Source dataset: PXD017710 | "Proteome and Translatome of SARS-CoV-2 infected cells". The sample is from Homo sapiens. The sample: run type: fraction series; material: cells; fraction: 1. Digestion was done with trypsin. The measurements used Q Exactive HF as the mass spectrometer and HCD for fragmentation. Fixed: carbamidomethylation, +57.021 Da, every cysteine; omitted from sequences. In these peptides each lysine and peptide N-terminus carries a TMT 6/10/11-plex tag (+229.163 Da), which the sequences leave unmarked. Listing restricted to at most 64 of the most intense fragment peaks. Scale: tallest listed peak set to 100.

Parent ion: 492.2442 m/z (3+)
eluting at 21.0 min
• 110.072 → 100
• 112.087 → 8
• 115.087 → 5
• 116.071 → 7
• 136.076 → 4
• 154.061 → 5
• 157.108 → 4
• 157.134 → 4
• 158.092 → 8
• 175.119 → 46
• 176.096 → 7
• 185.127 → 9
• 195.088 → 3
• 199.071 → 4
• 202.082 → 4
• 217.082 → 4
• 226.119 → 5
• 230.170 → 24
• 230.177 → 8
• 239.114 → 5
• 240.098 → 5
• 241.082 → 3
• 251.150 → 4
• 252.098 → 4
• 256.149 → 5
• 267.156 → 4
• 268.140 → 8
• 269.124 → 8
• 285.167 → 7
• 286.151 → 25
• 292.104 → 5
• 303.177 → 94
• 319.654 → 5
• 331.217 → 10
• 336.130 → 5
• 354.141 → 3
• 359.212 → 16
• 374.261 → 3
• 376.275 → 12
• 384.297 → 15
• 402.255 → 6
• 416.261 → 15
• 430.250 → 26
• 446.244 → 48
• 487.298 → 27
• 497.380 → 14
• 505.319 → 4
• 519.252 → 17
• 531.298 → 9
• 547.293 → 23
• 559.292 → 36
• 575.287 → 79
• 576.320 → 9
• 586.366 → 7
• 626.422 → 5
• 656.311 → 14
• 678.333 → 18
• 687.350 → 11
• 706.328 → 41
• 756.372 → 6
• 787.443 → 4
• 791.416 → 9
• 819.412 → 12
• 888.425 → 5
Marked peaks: 110.072 Imm-H, 112.087 Imm-R-NH3, 157.108 y1-H2O, 158.092 y1-NH3, 175.119 y1, 199.071 int. TD-H2O, 217.082 int. TD, 230.170 whole tag, 239.114 int. HT, 251.150 int. LH, 285.167 y2-H2O, 286.151 y2-NH3, 303.177 y2, 319.654 y5-H2O 2+, 331.217 b1, 336.130 int. HTD-H2O, 354.141 int. HTD, 446.244 b2, 519.252 y4, 547.293 a3, 575.287 b3, 656.311 y5, 678.333 a4, 706.328 b4, 791.416 a5, 819.412 b5
What it could be: {"TDEMLHTDQR": "almost certain"}
Theoretical neutral mass: 1473.7085 Da
Protein match: AT-rich interactive domain-containing protein 1A (ARID1A, O14497)
Protein's organism: Homo sapiens